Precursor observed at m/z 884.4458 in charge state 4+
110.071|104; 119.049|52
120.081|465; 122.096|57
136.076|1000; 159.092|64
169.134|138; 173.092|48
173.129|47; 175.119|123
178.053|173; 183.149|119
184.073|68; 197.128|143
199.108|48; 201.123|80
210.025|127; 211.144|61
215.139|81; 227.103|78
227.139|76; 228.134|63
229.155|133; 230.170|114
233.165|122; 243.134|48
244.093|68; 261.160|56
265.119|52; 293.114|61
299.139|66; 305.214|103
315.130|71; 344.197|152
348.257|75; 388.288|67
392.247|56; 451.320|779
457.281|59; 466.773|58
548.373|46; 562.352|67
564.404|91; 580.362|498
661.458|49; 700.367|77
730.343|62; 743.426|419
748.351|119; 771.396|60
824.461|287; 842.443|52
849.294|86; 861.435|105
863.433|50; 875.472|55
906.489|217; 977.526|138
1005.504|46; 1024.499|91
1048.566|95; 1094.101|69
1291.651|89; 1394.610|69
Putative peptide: LFSGEDVLYEGDSIVYPVFINEAAYYEK(tmtpro)
Chance of being right: 0.90
Elemental formula: C160[13C]7H241N31[15N]2O51
Error: +2.4 ppm
Matched intensity: 66%
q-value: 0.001
Source protein: N-acyl-aromatic-L-amino acid amidohydrolase (carboxylate-forming) (Acy3, Q91XE4)
Species: Mus musculus
Residues whose order the peaks leave open: L1-F2, S3-V7, E10-I20, N21-E22
Assigned peaks:
  451.320 y1
  580.362 y2
  743.426 y3
  906.489 y4
  977.526 y5
  1048.566 y6
  1291.651 y8
  261.160 b2
  748.351 b7
  861.435 b8
  1024.499 b9
  562.352 y2-H2O
  730.343 b7-H2O
  1394.610 b13-H2O
  233.165 a2
  169.134 PV-CO internal
  173.129 SI-CO internal
  197.128 PV internal
  201.123 SI internal
  228.134 IN internal
  244.093 NE internal
  265.119 YE-CO internal
  293.114 YE internal
  315.130 NEA internal
  344.197 PVF internal
  457.281 PVFI internal
  700.367 PVFINE internal
  120.081 immonium F
  136.076 immonium Y
  305.214 whole tag

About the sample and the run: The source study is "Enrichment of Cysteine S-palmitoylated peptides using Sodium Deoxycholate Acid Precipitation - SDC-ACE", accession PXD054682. Organisms in this study: Acyrthosiphon pisum and Mus musculus. Recorded for this sample: material: tissue membrane protein fraction (pooled TMT mix of six tissues); tmt channels: kidney, heart, brain, liver, brown adipose tissue, white adipose tissue (2 replicates each), tissue mixture; extract: SDC-ACE enriched de-palmitoylated peptides; method: TMTpro labelling, high pH RP fractionation, Orbitrap Exploris 480, HCD; fraction: high pH fraction 04. Cleavage enzyme: trypsin. Fragmented using HCD.